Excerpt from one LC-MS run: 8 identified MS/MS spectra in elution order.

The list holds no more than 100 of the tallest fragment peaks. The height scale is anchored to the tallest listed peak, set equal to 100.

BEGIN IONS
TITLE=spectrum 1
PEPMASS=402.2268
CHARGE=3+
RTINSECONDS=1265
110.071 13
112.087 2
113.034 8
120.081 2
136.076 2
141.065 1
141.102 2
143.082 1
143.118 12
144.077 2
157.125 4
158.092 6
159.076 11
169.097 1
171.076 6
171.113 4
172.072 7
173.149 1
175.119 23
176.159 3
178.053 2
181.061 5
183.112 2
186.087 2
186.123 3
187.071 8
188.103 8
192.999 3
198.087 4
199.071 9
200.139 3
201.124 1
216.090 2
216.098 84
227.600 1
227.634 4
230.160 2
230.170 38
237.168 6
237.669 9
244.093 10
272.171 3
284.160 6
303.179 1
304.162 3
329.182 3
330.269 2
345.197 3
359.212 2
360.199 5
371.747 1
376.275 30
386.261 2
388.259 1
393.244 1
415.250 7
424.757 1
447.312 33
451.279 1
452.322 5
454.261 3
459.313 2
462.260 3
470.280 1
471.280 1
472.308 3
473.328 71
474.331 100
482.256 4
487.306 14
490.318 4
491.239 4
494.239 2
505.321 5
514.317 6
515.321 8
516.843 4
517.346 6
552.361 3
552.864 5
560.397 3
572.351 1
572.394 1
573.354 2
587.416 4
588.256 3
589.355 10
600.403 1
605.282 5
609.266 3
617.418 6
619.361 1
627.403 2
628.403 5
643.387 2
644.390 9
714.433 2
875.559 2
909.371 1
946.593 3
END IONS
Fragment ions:
175.119,y1
303.179,y2
360.199,y3
491.239,y4
605.282,y5
487.306,b2
714.433,b4
158.092,y1-NH3
588.256,y5-NH3
470.280,b2-NH3
330.269,a1
459.313,a2
572.394,a3
112.087,R-NH3 immonium
230.170,tag ion
Assignment: K(+229.16)ELNMGQR
ID confidence: 90%
Modified residues: a TMT 6/10/11-plex tag on K1; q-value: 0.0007; Protein match: Medium-chain specific acyl-CoA dehydrogenase, mitochondrial (Acadm, P45952); Taxon: Mus musculus

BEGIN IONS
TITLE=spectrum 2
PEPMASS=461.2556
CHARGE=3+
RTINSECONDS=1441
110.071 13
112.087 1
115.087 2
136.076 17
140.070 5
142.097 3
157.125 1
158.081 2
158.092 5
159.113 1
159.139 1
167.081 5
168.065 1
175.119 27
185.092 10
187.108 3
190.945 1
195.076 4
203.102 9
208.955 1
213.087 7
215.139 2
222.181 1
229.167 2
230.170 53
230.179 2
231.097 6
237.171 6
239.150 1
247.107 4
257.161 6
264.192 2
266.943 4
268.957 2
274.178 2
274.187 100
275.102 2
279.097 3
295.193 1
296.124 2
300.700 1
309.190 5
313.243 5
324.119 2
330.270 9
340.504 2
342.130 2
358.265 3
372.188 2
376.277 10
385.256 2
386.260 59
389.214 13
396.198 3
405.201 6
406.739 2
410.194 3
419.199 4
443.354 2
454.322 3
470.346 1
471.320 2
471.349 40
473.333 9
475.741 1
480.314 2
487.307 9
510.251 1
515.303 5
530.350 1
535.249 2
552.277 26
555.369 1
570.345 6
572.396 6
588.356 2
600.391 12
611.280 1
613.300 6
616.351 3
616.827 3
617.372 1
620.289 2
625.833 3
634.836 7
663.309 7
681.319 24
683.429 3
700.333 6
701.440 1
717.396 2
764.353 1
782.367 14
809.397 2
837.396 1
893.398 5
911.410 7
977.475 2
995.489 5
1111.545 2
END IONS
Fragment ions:
175.119,y1
274.187,y2
389.214,y3
552.277,y4
681.319,y5
782.367,y6
911.410,y7
634.836,y8++
471.349,b2
600.391,b3
300.700,b3++
701.440,b4
158.092,y1-NH3
257.161,y2-NH3
372.188,y3-NH3
535.249,y4-NH3
663.309,y5-H2O
764.353,y6-H2O
893.398,y7-H2O
625.833,y8-H2O++
454.322,b2-NH3
683.429,b4-H2O
406.739,b5-H2O++
443.354,a2
572.396,a3
203.102,internal ET-CO
213.087,internal ET-H2O
231.097,internal ET
279.097,internal YD
487.307,internal K(+229.16)E
570.345,internal K(+229.16)ET-H2O
588.356,internal K(+229.16)ET
717.396,internal K(+229.16)ETE
112.087,R-NH3 immonium
136.076,Y immonium
230.170,tag ion
Assignment: LK(+229.16)ETEYDVR
ID confidence: 99%
Modified residues: a TMT 6/10/11-plex tag on K2; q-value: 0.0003; Protein match: Arginase-1 (Arg1, Q61176); Taxon: Mus musculus

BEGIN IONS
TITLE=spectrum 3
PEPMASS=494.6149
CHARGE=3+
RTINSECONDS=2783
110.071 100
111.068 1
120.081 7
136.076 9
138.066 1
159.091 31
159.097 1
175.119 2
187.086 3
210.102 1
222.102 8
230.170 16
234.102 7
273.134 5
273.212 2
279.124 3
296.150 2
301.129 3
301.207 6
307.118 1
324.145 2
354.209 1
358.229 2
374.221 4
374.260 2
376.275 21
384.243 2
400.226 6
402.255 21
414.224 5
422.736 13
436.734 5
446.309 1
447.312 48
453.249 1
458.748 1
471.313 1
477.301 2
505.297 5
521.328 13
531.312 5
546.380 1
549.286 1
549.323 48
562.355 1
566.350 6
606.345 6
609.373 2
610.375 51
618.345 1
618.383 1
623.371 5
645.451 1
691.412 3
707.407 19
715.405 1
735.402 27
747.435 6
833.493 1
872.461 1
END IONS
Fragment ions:
376.275,y1
447.312,y2
610.375,y3
747.435,y4
374.221,y4++
301.207,b1
402.255,b2
549.323,b3
735.402,b4
872.461,b5
436.734,b5++
458.748,y5-NH3++
384.243,b2-H2O
531.312,b3-H2O
273.212,a1
374.260,a2
521.328,a3
707.407,a4
273.134,internal HY-CO
296.150,internal WH-CO
301.129,internal HY
324.145,internal WH
110.071,H immonium
120.081,F immonium
136.076,Y immonium
159.091,W immonium
230.170,tag ion
Assignment: (+229.16)-ATFWHYAK(+229.16)
ID confidence: 99%
Modified residues: a TMT 6/10/11-plex tag on the N-terminus and a TMT 6/10/11-plex tag on K8; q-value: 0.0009; Protein match: ATP synthase F(0) complex subunit g, mitochondrial (Atp5mg, Q9CPQ8); Taxon: Mus musculus; Cleavage: one end was not made by the enzyme

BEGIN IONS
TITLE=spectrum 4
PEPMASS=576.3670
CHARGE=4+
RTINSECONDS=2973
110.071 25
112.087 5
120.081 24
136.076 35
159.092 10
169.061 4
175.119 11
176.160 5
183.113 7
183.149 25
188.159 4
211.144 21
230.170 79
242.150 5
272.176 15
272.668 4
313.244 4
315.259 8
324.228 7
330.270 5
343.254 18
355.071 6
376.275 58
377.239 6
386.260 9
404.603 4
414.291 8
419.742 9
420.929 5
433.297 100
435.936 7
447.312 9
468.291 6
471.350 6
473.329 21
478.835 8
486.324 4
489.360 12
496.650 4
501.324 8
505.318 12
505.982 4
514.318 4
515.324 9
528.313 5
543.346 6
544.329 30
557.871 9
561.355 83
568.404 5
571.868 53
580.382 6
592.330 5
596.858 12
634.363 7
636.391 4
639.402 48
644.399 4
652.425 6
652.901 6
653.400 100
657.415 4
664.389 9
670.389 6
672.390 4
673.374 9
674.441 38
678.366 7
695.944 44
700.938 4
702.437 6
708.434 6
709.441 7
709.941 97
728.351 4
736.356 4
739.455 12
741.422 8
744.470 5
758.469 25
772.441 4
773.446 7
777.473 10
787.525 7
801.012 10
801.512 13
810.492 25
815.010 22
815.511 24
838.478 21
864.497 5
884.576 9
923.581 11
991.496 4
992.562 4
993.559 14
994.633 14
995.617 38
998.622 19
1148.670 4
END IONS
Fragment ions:
376.275,y1
433.297,y2
561.355,y3
674.441,y4
787.525,y5
884.576,y6
471.350,b2
478.835,b4++
571.868,b6++
653.400,b7++
435.936,b7+++
709.941,b8++
758.469,b9++
505.982,b9+++
815.010,b10++
543.346,y3-H2O
544.329,y3-NH3
272.668,y3-NH3++
657.415,y4-NH3
644.399,b7-H2O++
700.938,b8-H2O++
183.149,internal LP-CO
211.144,internal LP
242.150,internal LQ
324.228,internal LPL
486.324,internal K(+229.16)Q
672.390,internal QK(+229.16)GE
136.076,Y immonium
230.170,tag ion
815.511,b10++ 13C
Assignment: IK(+229.16)QK(+229.16)GEYLPLLQGK(+229.16)
ID confidence: 99%
Modified residues: a TMT 6/10/11-plex tag on K2, a TMT 6/10/11-plex tag on K4 and a TMT 6/10/11-plex tag on K14; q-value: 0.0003; Protein match: Ornithine transcarbamylase, mitochondrial (Otc, P11725); Taxon: Mus musculus

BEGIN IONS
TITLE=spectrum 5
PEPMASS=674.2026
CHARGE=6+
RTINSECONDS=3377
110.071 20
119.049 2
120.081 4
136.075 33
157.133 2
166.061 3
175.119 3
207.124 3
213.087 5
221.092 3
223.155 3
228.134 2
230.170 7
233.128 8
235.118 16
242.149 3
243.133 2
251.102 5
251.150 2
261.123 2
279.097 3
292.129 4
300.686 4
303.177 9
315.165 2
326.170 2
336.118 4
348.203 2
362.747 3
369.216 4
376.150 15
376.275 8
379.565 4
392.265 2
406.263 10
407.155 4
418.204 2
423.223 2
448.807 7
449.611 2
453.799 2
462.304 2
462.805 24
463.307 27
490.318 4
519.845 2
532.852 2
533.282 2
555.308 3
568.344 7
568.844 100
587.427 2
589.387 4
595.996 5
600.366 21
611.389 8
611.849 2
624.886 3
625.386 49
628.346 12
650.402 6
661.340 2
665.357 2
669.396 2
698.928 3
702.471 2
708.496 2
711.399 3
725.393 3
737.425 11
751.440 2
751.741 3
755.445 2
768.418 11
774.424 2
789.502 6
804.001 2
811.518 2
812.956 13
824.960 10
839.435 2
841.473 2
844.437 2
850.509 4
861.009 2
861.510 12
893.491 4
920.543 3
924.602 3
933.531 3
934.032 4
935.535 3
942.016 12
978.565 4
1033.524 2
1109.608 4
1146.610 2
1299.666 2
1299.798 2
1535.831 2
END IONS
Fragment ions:
376.275,y1
463.307,y2
600.366,y3
300.686,y3++
737.425,y4
369.216,y4++
850.509,y5
978.565,y6
1109.608,y7
555.308,y7++
611.849,y8++
711.399,y10++
1535.831,y11
768.418,y11++
824.960,y12++
893.491,y13++
595.996,y13+++
942.016,y14++
628.346,y14+++
751.741,y18+++
844.437,y20+++
587.427,b1
362.747,b2++
811.518,b3
406.263,b3++
924.602,b4
462.805,b4++
568.844,b6++
379.565,b6+++
625.386,b7++
449.611,b8+++
755.445,b9++
812.956,b10++
223.155,y2-H2O++
453.799,b4-H2O++
207.124,internal PH-CO
213.087,internal PD
221.092,internal YG
228.134,internal IN
233.128,internal PY-CO
235.118,internal PH
242.149,internal QI
243.133,internal LE
251.102,internal YD-CO
251.150,internal HI
261.123,internal PY
279.097,internal YD
292.129,internal YGA
326.170,internal LPD
336.118,internal DYG
348.203,internal PHI
376.150,internal PYD
407.155,internal DYGA
423.223,internal PDLP
533.282,internal PHINA
661.340,internal PHINAQ
110.071,H immonium
136.075,Y immonium
230.170,tag ion
Assignment: (+229.16)-K(+229.16)HSLPDLPYDYGALEPHINAQIMQLHHSK(+229.16)
ID confidence: 99%
Modified residues: a TMT 6/10/11-plex tag on the N-terminus, a TMT 6/10/11-plex tag on K1 and a TMT 6/10/11-plex tag on K29; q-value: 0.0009; Protein match: Superoxide dismutase [Mn], mitochondrial (Sod2, P09671); Taxon: Mus musculus; Cleavage: one end was not made by the enzyme

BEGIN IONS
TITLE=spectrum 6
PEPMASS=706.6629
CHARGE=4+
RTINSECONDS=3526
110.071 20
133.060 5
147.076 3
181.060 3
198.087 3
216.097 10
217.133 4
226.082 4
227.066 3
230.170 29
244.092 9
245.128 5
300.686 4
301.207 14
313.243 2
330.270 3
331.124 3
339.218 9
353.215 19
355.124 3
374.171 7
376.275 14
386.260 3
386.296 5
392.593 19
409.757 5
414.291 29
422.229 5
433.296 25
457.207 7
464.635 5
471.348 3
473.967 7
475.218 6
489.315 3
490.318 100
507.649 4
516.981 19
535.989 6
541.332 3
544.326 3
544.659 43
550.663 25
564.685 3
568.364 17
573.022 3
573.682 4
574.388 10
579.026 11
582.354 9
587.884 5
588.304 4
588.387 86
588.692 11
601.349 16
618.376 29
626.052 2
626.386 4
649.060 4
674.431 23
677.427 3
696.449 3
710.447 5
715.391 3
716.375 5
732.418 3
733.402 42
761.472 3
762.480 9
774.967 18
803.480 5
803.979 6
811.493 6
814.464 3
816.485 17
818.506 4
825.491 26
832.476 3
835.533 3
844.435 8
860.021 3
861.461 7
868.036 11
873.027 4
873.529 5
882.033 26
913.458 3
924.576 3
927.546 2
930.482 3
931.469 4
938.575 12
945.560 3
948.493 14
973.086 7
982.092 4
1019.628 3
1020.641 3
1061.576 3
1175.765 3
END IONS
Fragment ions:
376.275,y1
433.296,y2
490.318,y3
618.376,y4
733.402,y5
861.461,y6
948.493,y7
1061.576,y8
301.207,b1
414.291,b2
568.364,b4
353.215,b5++
818.506,b6
409.757,b6++
1175.765,b7
588.387,b7++
392.593,b7+++
710.447,b9++
473.967,b9+++
774.967,b10++
516.981,b10+++
825.491,b11++
550.663,b11+++
882.033,b12++
938.575,b13++
626.052,b13+++
982.092,b14++
601.349,y4-NH3
716.375,y5-NH3
844.435,y6-NH3
930.482,y7-H2O
931.469,y7-NH3
816.485,b11-H2O++
873.027,b12-H2O++
973.086,b14-H2O++
386.296,a2
198.087,internal SQ-H2O
216.097,internal SQ
217.133,internal PF-CO
244.092,internal QN(+0.98)
245.128,internal PF
331.124,internal SQN(+0.98)
374.171,internal PFE
471.348,internal LK(+229.16)
475.218,internal PFET
588.304,internal PFETL
762.480,internal PGHLK(+229.16)
110.071,H immonium
230.170,tag ion
626.386,b13+++ 13C
873.529,b12-H2O++ 13C
Assignment: (+229.16)-ALPGHLK(+229.16)PFETLLSQN(+0.98)QGGK(+229.16)
ID confidence: 95%
Modified residues: a TMT 6/10/11-plex tag on the N-terminus, a TMT 6/10/11-plex tag on K7, deamidation on N16 and a TMT 6/10/11-plex tag on K20

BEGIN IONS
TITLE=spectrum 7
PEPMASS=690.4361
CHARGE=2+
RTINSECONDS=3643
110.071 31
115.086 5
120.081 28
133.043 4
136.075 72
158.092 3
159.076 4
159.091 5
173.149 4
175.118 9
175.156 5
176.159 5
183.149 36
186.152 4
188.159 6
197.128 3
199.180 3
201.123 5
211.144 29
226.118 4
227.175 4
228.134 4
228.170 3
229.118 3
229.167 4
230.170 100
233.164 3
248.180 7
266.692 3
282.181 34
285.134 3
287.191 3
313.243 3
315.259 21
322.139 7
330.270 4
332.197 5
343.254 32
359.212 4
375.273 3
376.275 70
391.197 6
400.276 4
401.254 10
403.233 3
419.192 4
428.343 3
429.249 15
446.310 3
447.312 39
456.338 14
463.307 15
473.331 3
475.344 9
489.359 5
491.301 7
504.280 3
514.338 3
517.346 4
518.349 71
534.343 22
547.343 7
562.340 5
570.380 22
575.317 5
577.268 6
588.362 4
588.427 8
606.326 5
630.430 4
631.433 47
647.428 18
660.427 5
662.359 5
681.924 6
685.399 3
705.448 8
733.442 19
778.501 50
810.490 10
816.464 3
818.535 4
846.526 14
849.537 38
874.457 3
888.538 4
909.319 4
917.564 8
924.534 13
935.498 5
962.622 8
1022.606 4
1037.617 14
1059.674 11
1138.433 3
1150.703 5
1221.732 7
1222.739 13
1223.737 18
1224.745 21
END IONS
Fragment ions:
376.275,y1
463.307,y2
534.343,y3
647.428,y4
810.490,y5
924.534,y6
1037.617,y7
343.254,b1
456.338,b2
570.380,b3
733.442,b4
846.526,b5
917.564,b6
315.259,a1
428.343,a2
705.448,a4
818.535,a5
681.924,p-NH3++
391.197,internal LNY
504.280,internal LNYI
136.075,Y immonium
230.170,tag ion
Assignment: (+229.16)-ILNYIASK(+229.16)
ID confidence: 99%
Modified residues: a TMT 6/10/11-plex tag on the N-terminus and a TMT 6/10/11-plex tag on K8; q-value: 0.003; Protein match: Glutathione S-transferase A3 (Gsta3, P30115); Taxon: Mus musculus; Cleavage: one end was not made by the enzyme

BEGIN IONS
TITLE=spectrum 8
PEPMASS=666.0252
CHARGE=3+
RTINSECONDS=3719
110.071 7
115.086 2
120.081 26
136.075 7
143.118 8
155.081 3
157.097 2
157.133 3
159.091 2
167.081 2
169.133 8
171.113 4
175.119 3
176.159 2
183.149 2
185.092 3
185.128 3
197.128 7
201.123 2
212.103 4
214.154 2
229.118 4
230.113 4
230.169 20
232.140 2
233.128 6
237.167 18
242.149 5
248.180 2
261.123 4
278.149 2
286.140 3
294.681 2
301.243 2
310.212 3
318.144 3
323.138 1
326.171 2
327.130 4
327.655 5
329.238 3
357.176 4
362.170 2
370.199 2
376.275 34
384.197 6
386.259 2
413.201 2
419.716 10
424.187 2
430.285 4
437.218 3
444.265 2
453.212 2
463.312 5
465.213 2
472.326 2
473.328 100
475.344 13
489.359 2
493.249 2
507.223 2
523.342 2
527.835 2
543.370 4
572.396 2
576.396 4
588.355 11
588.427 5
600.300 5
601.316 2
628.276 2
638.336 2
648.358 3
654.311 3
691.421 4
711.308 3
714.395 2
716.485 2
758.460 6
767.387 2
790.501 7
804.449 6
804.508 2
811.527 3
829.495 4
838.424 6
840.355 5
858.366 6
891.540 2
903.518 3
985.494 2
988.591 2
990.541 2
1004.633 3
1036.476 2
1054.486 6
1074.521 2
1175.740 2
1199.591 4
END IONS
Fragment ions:
376.275,y1
473.328,y2
237.167,y2++
588.355,y3
294.681,y3++
758.460,y5
829.495,y6
465.213,b4
628.276,b5
858.366,b7
1054.486,b9
711.308,b6-H2O
840.355,b7-H2O
1036.476,b9-H2O
437.218,a4
143.118,internal GL-CO
155.081,internal GP
157.133,internal IA-CO
169.133,internal PV-CO
171.113,internal GL
185.128,internal IA
197.128,internal PV
201.123,internal LD-CO
229.118,internal LD
233.128,internal PY-CO
242.149,internal IAG
261.123,internal PY
286.140,internal GLD
310.212,internal PVI
318.144,internal GPY
326.171,internal EPV
357.176,internal AGLD
424.187,internal PYY
120.081,F immonium
136.075,Y immonium
230.169,tag ion
Assignment: FGPYYTEPVIAGLDPK(+229.16)
ID confidence: 99%
Modified residues: a TMT 6/10/11-plex tag on K16; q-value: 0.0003; Protein match: Proteasome subunit beta type-3 (Psmb3, Q9R1P1); Taxon: Mus musculus

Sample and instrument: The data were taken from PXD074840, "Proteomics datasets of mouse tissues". The sample under study is from Mus musculus. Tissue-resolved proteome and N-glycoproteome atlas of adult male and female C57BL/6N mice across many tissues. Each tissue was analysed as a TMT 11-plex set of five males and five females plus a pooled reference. Sample conditions: strain: C57BL/6N; sex: male and female mixed in TMT set. The proteins were cleaved with trypsin. The instrument in this experiment was Orbitrap Exploris 240; ions were fragmented by HCD.